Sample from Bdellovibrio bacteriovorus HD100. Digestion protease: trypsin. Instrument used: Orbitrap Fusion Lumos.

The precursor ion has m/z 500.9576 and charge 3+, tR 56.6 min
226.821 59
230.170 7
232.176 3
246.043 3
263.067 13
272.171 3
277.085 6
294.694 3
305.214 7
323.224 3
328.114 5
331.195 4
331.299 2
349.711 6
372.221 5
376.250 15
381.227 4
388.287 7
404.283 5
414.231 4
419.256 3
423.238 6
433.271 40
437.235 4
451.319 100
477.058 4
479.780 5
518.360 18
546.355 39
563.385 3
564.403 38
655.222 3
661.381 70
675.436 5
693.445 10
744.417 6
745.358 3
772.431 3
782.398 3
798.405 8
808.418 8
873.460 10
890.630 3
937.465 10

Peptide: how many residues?
Residues: 8.

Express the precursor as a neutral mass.
It is 1499.851 Da, since (m/z − 1.00728) × 3 gives that value.

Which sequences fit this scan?
[TMTpro]-AGIDM[Oxidation]ELK[TMTpro], firm

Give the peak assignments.
451.319: y(1) | 564.403: y(2) | 693.445: y(3) | 376.250: b(1) | 433.271: b(2) | 546.355: b(3) | 661.381: b(4) | 808.418: b(5) | 937.465: b(6) | 675.436: y(3)-H2O | 744.417: b(5)-CH4SO | 873.460: b(6)-CH4SO | 518.360: a(3) | 263.067: internal-DM[Oxidation] | 277.085: internal-M[Oxidation]E | 305.214: tag ion